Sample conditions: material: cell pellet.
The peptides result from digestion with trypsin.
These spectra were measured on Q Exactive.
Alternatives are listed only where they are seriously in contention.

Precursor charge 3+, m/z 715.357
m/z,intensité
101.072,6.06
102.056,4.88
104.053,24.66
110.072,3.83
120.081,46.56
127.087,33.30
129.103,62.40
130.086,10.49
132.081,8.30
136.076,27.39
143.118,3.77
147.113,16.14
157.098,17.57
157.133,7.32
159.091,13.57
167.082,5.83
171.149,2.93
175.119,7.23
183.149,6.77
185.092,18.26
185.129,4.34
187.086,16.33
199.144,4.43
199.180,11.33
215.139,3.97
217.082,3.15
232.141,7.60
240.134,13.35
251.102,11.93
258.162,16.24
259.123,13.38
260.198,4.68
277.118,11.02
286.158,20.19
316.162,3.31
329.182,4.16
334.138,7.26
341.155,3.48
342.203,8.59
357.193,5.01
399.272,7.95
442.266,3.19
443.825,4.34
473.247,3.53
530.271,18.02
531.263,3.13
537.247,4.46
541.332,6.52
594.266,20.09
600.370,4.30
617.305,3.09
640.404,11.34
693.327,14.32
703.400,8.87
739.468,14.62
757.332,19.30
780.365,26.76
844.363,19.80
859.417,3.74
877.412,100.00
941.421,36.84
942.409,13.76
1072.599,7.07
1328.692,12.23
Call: AKEIVVVFEGMPSYGGM(+15.99)TGR
Probability correct: 0.99
Chemical formula: C94H150N24O29S2
Theoretical neutral mass: 2143.0442 Da
Matched intensity: 52%
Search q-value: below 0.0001
Protein match: Tyrosine phenol-lyase (tpl, A0A0B7GY79)
Observed mass: 2143.049 Da
Order taken from the database: A1-E3, F8-G10, G16-T18
Explained peaks: 877.41: y9-CH4SO, 120.08: F immonium, 941.42: y9, 136.08: Y immonium, 780.37: y8-CH4SO, 104.05: M immonium, 594.27: y6, 844.36: y8, 757.33: y7, 530.27: y6-CH4SO, 739.47: b7, 693.33: y7-CH4SO, 640.40: b6, 342.20: internal EIV, 232.14: y2, 334.14: internal FEG, 175.12: y1, 1072.60: b10, 541.33: b5, 102.06: E immonium, 537.25: y5, 329.18: b3, 473.25: y5-CH4SO, 316.16: y3-NH3, 442.27: b4